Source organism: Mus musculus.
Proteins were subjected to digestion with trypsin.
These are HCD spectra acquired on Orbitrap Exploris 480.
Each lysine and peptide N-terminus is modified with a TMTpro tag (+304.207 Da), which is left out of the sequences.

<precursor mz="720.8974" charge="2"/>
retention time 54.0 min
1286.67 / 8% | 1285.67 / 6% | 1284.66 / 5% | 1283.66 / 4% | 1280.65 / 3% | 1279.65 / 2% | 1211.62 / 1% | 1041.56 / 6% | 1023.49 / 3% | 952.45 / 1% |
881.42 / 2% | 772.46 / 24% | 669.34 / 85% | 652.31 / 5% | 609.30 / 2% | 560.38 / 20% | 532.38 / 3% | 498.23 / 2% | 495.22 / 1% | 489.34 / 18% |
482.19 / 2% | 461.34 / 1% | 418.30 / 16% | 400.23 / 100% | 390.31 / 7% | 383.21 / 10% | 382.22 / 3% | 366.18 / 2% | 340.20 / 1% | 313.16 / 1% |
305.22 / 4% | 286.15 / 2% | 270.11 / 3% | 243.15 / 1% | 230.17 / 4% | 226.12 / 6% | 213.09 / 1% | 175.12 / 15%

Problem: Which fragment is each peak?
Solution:
ion	m/z
y1 +R	175.12
y3 +PQ	400.23
y6 +PGD	669.34
y8 +PD	881.42
y9 +A	952.45
y10 +A	1023.49
b1 +L	418.30
b2 +A	489.34
b3 +A	560.38
b5 +PD	772.46
b8 +PGD	1041.56
y2-NH3	286.15
y3-H2O	382.22
y3-NH3	383.21
y4-NH3	498.23
y6-NH3	652.31
a1	390.31
a2	461.34
a3	532.38
int PD	213.09
int PQ	226.12
int DPG	270.11
int PDPGD	482.19
int PGDPQ	495.22
whole tag	305.22

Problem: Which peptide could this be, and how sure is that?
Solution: LAAPDPGDPQR
Estimated confidence: firm